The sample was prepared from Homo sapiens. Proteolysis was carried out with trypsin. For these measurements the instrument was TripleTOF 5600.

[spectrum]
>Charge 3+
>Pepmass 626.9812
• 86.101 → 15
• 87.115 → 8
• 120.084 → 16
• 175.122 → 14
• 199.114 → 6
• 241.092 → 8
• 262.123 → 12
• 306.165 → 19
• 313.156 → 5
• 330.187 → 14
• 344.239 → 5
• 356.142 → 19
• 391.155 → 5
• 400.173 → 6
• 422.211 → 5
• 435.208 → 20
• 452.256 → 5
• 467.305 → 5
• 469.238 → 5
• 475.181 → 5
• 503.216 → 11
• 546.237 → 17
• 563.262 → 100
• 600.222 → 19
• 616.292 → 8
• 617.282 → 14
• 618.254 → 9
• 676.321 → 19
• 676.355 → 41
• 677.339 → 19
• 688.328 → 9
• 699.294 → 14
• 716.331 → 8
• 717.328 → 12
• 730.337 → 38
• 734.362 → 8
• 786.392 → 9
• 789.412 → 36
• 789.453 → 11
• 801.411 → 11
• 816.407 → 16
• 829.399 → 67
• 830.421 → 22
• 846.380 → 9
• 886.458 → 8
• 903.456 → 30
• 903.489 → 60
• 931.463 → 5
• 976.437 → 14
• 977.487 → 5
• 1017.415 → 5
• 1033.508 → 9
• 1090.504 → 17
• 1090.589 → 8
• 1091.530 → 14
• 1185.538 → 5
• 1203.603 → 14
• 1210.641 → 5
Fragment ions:
y1 +R	175.122
y2 +M	306.165
y3 +E	435.208
y4 +Q	563.262
y5 +I	676.355
y7 +NL	903.456
b4	469.238
b5 +F	616.292
b6 +N	730.337
b7 +V	829.399
b9 +FN	1090.504
b10 +L	1203.603
y4-NH3	546.237
y7-NH3	886.458
y8-NH3	1033.508
a7	801.411
PEEF internal	503.216
PEEFNV internal	716.331
Plausible peptides:
* IPEEFNVFNLIQEMR	99%
Formula: C85H131N21O25S
Bond coverage: 11 of 14
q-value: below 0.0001
Protein: Tyrosine-protein phosphatase non-receptor type 12 (PTPN12, Q05209)
Position in protein: 256-270
Neutral mass: 1877.922 Da